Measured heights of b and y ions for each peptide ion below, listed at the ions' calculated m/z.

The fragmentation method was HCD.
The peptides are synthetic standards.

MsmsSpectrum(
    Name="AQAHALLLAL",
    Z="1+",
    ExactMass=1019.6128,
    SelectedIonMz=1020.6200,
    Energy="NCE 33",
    mz=[200.103,271.140,408.199,479.236,592.320,705.404,750.487,818.488,889.525],
    intensity=[60,40,440,970,1000,670,20,240,110],
    ann=["b2","b3","b4","b5","b6","b7","y7","b8","b9"]
)

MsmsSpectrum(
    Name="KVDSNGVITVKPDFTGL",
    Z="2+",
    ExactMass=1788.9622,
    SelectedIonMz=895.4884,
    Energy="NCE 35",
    mz=[132.102,189.123,228.171,290.171,343.198,430.230,437.239,544.273,601.294,649.319,677.372,700.362,777.414,801.430,813.446,876.483,914.494,977.530,1013.563,1090.614,1141.658,1246.704,1562.806],
    intensity=[102,82,286,163,347,61,122,184,143,1000,61,408,775,82,408,102,224,245,306,224,102,61,61],
    ann=["y1","y2","b2","y3","b3","b4","y4","b5","b6","y6","b13^2","b7","y7","b15^2","b8","y8","b9","y9","b10","y10","b11","y12","y15"]
)

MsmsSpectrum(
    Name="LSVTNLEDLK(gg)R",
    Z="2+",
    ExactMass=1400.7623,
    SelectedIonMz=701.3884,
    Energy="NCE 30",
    mz=[175.119,201.123,300.192,401.239,417.257,444.251,501.272,515.282,530.341,551.796,601.330,628.366,644.846,645.368,757.409,774.410,887.495,985.520,1001.537,1102.585,1201.654,1288.686],
    intensity=[160,320,40,100,100,30,50,60,180,150,130,70,90,420,30,1000,530,20,630,790,110,60],
    ann=["y1","b2","b3","b4","y2","y6^2","y7^2","b5","y3","y8^2","y9^2","b6","y10^2","y4","b7","y5","y6","b9","y7","y8","y9","y10"]
)

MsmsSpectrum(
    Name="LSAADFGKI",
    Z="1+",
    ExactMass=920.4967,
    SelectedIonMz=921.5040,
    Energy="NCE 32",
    mz=[201.123,260.197,272.160,317.218,343.198,458.225,464.287,579.314,605.293,650.351,662.314,721.388,790.409,808.420],
    intensity=[150,510,180,600,90,610,1000,450,200,260,140,260,240,500],
    ann=["b2","y2","b3","y3","b4","b5","y4","y5","b6","y6","b7","y7","b8","y8"]
)

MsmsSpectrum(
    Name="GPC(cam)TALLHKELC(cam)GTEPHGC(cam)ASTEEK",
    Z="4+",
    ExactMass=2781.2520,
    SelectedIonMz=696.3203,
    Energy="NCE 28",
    mz=[147.113,155.081,276.155,315.112,509.717,558.243,559.240,610.826,622.764,634.638,644.952,690.639,701.799,728.333,766.028,781.814,789.707,823.390,834.398,836.375,876.733,881.367,902.877,951.453,966.925,1035.454,1115.479],
    intensity=[250,330,260,430,120,1000,130,160,100,120,340,770,210,150,470,230,400,890,740,230,760,420,290,130,160,220,230],
    ann=["y1","b2","y2","b3","y9^2","y10^2","y15^3","b11^2","y11^2","b17^3","y17^3","y18^3","y13^2","y19^3","y20^3","y14^2","y21^3","y22^3","b15^2","b23^3","y23^3","y8","y16^2","b17^2","y17^2","y18^2","y10"]
)

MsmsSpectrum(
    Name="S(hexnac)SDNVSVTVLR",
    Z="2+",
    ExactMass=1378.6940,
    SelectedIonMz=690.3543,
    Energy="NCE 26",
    mz=[175.119,288.203,387.271,488.319,501.783,545.299,587.388,674.420,773.488,887.531,1002.558],
    intensity=[60,80,50,230,30,20,150,1000,130,160,110],
    ann=["y1","y2","y3","y4","y9^2","y10^2","y5","y6","y7","y8","y9"]
)

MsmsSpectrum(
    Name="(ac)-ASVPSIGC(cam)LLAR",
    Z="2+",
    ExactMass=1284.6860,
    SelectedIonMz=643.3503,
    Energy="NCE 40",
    mz=[175.119,201.087,246.156,300.155,359.240,472.324,493.776,632.355,689.376,802.460,889.492,986.545],
    intensity=[140,160,50,40,40,40,60,50,330,170,260,1000],
    ann=["y1","b2","y2","b3","y3","y4","y9^2","y5","y6","y7","y8","y9"]
)